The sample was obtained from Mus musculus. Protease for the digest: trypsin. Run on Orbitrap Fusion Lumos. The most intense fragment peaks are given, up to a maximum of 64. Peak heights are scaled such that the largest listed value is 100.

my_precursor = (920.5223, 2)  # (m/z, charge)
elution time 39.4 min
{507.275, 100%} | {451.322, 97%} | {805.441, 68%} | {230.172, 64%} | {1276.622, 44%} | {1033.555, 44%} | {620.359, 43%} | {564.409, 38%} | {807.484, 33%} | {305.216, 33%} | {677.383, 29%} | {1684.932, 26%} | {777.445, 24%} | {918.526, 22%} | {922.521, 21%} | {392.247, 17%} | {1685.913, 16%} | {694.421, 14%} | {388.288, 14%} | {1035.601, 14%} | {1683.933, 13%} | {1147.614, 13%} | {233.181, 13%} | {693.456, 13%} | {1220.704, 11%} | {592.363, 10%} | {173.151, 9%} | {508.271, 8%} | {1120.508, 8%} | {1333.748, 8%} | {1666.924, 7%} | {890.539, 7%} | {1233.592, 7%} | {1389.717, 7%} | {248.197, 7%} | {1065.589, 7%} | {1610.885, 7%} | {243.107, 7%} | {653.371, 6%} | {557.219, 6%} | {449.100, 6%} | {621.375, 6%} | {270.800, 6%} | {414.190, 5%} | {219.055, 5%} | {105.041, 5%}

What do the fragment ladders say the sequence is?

The precursor sits at m/z 920.5223 with charge 2+, so the neutral mass is 1839.030 Da.

The y ions, taken from the C-terminus, build up from water plus a proton (19.018):
y1 451.322: +432.304 = K(+304.21)
y2 564.409: +113.087 = L/I
y3 693.456: +129.047 = E
y4 807.484: +114.028 = N
y5 922.521: +115.037 = D
y6 1035.601: +113.080 = L/I
y ion 1333.748: +298.147 = a gap of unknown composition
Difference between MH+ and the last y ion: 506.29 = possibly A + M, or T + T, after taking off the terminal +304.21 (order not shown)

b-ion ladder, read starting at the N-terminus, from a single proton (1.007):
b1 392.247: +391.240 = S with the terminal +304.21
b2 507.275: +115.028 = D
b3 620.359: +113.084 = L/I
b4 677.383: +57.024 = G
b5 805.441: +128.058 = Q
b6 918.526: +113.085 = L/I
b7 1033.555: +115.029 = D
b8 1147.614: +114.059 = N
Subtracting water and the last b ion from MH+: 674.41 = a gap of unknown composition

[+304.2071]-SDLGQLDNEIK[+304.2071] matches; calculated mass 1839.023 Da. These steps cannot tell L from I.

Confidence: near certain, 99%
Fragment matches: 507.275: b2 | 451.322: y1 | 805.441: b5 | 1276.622: b9 | 1033.555: b7 | 620.359: b3 | 564.409: y2 | 807.484: y4 | 305.216: whole tag | 677.383: b4 | 777.445: a5 | 918.526: b6 | 922.521: y5 | 392.247: b1 | 1035.601: y6 | 1147.614: b8 | 693.456: y3 | 1220.704: y8 | 592.363: a3 | 1333.748: y9 | 1389.717: b10